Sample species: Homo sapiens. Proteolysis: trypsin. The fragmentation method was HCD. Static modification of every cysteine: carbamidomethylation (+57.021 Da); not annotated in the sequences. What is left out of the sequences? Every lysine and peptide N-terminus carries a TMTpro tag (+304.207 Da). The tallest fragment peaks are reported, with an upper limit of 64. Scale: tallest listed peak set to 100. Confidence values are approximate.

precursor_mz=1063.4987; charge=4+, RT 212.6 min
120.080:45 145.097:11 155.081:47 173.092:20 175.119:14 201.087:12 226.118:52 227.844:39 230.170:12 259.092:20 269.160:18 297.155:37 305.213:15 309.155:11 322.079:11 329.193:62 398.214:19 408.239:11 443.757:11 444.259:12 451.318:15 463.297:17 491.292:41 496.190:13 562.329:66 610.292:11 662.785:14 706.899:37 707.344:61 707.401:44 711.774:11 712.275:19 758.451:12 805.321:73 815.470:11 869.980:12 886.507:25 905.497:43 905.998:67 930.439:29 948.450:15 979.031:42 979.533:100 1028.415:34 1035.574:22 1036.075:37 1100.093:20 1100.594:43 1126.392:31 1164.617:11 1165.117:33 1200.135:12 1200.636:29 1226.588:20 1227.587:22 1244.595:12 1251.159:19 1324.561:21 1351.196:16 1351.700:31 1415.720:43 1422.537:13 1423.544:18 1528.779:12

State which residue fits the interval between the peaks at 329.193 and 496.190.
Taking the difference yields 166.997, in agreement with serine (S) with phosphorylation, residue mass 166.998.

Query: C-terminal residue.
That is arginine (R).

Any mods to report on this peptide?
Yes. To report: phosphorylation on S32 and phosphorylation on S36.

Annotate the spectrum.
805.321,y_7
905.998,b_16++ M+1
562.329,b_2
329.193,y_3
707.344,y_7-H3PO4
226.118,internal PGA
155.081,internal PG
120.080,imm(F)
707.401,b_11++ M+1
1100.594,b_19++ M+1
905.497,b_16++
979.031,b_17++
491.292,b_1
706.899,b_11++
1036.075,b_18++ M+1
297.155,internal PGAA
1028.415,y_10-H3PO4
1126.392,y_10
1200.636,b_21++ M+1
886.507,b_6
1035.574,b_18++
1324.561,y_14-H3PO4
1100.093,b_19++
173.092,internal AT
259.092,internal EE
398.214,y_4-H3PO4
1423.544,y_14 M+1
463.297,a_1
305.213,intact tag
175.119,y_1
662.785,y_14-H3PO4++
1422.537,y_14
496.190,y_4
869.980,b_15++
201.087,internal AE
758.451,b_4
1200.135,b_21++
322.079,internal PGS[Phospho]
145.097,internal AT-CO
815.470,b_5
610.292,y_6-H3PO4
711.774,y_14++
1164.617,b_20++

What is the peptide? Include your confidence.
- WAPVGAVAEARPGATAFLEEATAEEPGAAPGS[Phospho]PPDS[Phospho]PGR (secure, 99%)